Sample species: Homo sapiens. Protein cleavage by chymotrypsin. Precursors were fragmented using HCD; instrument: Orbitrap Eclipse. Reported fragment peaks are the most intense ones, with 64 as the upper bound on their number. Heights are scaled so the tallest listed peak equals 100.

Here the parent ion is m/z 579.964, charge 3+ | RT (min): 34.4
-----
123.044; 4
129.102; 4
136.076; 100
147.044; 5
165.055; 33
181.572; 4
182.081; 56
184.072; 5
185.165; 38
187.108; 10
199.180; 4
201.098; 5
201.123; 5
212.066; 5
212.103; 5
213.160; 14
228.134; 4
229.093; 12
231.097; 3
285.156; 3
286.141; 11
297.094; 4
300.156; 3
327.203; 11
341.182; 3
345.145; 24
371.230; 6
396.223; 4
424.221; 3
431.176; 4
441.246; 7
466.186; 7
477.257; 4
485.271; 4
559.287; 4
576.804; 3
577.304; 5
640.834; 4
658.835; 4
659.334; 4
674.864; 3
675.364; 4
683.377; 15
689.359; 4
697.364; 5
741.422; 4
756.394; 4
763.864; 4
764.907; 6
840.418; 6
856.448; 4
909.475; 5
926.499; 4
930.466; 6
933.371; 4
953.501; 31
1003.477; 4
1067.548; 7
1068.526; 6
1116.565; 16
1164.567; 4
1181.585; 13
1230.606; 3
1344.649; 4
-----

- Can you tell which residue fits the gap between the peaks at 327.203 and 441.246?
  The gap is 114.043, which matches asparagine (N), residue mass 114.043.

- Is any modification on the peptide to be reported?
  None.

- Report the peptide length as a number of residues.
  Length: 15 residues.

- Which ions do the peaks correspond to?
  * 136.076 = Y immonium
* 182.081 = y1
* 185.165 = a2
* 201.098 = NN-28 internal
* 212.103 = NP internal
* 213.160 = b2
* 228.134 = IN internal
* 229.093 = NN internal
* 327.203 = b3
* 341.182 = PDK internal
* 345.145 = y2
* 424.221 = b4-17
* 441.246 = b4
* 576.804 = b10^2
* 640.834 = b12^2
* 909.475 = b8
* 1067.548 = y9-18
* 1068.526 = y9-17

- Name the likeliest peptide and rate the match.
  {"VINNPDKQKDAGIYY": "99%"}

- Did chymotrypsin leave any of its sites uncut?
  Count: 1. Location: after Y14.

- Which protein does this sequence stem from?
  Contactin-1 (CNTN1, Q12860), residues 99 to 113.

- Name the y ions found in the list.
  y1 and y2.